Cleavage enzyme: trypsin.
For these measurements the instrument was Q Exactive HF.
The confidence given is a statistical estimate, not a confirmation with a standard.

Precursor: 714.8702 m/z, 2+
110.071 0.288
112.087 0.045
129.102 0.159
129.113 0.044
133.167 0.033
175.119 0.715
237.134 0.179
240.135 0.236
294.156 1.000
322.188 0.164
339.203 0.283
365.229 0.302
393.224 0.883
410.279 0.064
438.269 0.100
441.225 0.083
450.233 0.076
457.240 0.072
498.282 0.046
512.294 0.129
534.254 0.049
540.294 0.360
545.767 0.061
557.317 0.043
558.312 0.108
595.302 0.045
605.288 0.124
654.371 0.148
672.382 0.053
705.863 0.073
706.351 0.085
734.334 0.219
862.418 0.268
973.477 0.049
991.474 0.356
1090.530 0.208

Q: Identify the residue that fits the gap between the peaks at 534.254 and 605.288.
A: The match is alanine (A): gap 71.034, residue mass 71.037.

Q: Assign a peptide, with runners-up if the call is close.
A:
#1 (pyro)-QKVVEKEAETER (99%)

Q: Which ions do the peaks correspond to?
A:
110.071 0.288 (unknown)
112.087 0.045 (Imm-R-17)
129.102 0.159 (unknown)
129.113 0.044 (Imm-R)
133.167 0.033 (unknown)
175.119 0.715 (y1)
237.134 0.179 (unknown)
240.135 0.236 (b2)
294.156 1.000 (unknown)
322.188 0.164 (unknown)
339.203 0.283 (b3)
365.229 0.302 (unknown)
393.224 0.883 (unknown)
410.279 0.064 (unknown)
438.269 0.100 (b4)
441.225 0.083 (unknown)
450.233 0.076 (unknown)
457.240 0.072 (unknown)
498.282 0.046 (unknown)
512.294 0.129 (unknown)
534.254 0.049 (y4)
540.294 0.360 (unknown)
545.767 0.061 (y9^2+)
557.317 0.043 (unknown)
558.312 0.108 (unknown)
595.302 0.045 (y10^2+)
605.288 0.124 (y5)
654.371 0.148 (unknown)
672.382 0.053 (unknown)
705.863 0.073 (parent-18^2+)
706.351 0.085 (parent-17^2+)
734.334 0.219 (y6)
862.418 0.268 (y7)
973.477 0.049 (y8-18)
991.474 0.356 (y8)
1090.530 0.208 (y9)

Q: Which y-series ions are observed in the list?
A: y1, y4, y5, y6, y7, y8, y9 and y10.

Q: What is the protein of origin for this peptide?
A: Erlin-1 (ERLIN1, O75477), residues 202 to 213 (shared; other genes: 1).